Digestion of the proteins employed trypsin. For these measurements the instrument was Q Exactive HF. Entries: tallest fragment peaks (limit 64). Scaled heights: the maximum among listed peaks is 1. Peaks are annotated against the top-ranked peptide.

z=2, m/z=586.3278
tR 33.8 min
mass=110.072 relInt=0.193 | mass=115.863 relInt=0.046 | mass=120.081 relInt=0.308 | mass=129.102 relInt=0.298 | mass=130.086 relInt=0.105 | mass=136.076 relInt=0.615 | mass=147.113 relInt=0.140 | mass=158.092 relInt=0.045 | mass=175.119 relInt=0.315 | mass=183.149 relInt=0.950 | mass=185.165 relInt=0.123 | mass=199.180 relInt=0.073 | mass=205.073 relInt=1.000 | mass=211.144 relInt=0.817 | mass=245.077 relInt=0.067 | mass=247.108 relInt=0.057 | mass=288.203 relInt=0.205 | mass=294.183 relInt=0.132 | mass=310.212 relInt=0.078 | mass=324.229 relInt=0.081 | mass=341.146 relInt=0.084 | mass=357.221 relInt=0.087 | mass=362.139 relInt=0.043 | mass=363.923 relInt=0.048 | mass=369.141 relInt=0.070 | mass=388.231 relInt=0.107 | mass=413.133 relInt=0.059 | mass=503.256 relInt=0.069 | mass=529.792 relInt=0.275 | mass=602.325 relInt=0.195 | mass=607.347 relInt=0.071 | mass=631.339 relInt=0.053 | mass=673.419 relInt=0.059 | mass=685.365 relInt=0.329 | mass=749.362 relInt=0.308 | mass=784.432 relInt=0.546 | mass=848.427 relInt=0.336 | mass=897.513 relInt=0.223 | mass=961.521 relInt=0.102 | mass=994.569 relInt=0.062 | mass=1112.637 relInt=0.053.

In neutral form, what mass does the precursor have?
The m/z less the proton mass (1.00728), all multiplied by 2, is 1170.641 Da.

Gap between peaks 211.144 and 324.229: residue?
The gap comes to 113.085. The residue that fits is leucine or isoleucine (L/I), residue mass 113.084.

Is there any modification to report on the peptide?
Yes. To be listed: oxidation on M5.

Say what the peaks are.
m/z 175.119: y1+
m/z 388.231: y3+
m/z 503.256: y4+
m/z 602.325: y5+
m/z 749.362: y6+
m/z 848.427: y7+
m/z 961.521: y8+
m/z 529.792: y9++
m/z 211.144: b2+
m/z 324.229: b3+
m/z 784.432: b7+
m/z 158.092: y1-NH3+
m/z 685.365: y6-CH4SO+
m/z 897.513: y8-CH4SO+
m/z 994.569: y9-CH4SO+
m/z 183.149: a2+
m/z 310.212: int PIV
m/z 362.139: int M(ox)VD

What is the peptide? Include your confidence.
LPIVM(ox)VDVNR
Confidence in the match: near certain

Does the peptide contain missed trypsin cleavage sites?
None present.

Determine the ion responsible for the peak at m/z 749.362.
Identity of m/z 749.362: y6+ - the last 6 residues (MVDVNR), charge 1+.